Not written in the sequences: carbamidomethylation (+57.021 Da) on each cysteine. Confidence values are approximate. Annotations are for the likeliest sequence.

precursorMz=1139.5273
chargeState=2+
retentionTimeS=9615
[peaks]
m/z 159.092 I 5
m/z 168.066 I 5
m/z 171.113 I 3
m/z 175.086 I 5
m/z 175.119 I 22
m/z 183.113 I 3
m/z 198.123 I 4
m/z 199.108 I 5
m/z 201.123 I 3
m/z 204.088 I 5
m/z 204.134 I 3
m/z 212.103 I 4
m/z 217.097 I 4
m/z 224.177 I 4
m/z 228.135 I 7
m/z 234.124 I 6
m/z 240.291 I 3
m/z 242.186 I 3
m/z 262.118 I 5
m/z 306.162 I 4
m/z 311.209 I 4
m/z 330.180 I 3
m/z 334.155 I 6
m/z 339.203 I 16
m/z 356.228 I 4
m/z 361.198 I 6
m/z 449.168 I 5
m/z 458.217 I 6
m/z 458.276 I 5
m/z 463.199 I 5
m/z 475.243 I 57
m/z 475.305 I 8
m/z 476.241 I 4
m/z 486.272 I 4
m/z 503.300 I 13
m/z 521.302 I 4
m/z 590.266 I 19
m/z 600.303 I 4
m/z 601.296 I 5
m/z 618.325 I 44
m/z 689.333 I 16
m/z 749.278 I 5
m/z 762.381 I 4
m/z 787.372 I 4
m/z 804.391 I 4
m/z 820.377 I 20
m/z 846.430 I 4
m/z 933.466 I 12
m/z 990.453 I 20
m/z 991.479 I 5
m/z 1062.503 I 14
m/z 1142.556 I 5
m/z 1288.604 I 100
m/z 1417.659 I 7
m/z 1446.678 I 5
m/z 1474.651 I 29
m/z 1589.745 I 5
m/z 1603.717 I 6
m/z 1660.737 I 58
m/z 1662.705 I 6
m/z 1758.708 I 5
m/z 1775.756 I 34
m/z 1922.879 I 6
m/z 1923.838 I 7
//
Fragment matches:
175.119,y1 +R
361.198,y2 +W
475.243,y3 +N
590.266,y4 +D
689.333,y5 +V
820.377,y6 +M
933.466,y7 +L
1062.503,y8 +E
1288.604,y10 +PE
1417.659,y11 +E
1474.651,y12 +G
1603.717,y13 +E
1660.737,y14 +G
1775.756,y15 +N(deam)
242.186,b2 +KL
356.228,b3 +N
503.300,b4 +F
618.325,b5 +N(deam)
804.391,b7 +GE
990.453,b9 +GE
1589.745,b14
458.217,y3-NH3
1758.708,y15-NH3
224.177,b2-H2O
339.203,b3-NH3
486.272,b4-NH3
600.303,b5-H2O
601.296,b5-NH3
787.372,b7-NH3
475.305,a4
228.135,internal-LN
234.124,internal-NF-CO
262.118,internal-NF
449.168,internal-FN(deam)GE
159.092,imm. W
Top hit: KLNFN(deam)GEGEPEELMVDNWR [99%]
Modifications: deamidation on N5; Elemental formula: C99H148N26O34S; Monoisotopic mass: 2277.0372 Da; From protein: Carbonic anhydrase 2 (CA2, P00918); Species: Homo sapiens; Measured neutral mass: 2277.040 Da; Residues whose order the peaks leave open: K1-L2, P10-E11

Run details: The sample material stems from Homo sapiens. Proteolysis: trypsin. The spectra were recorded with HCD fragmentation.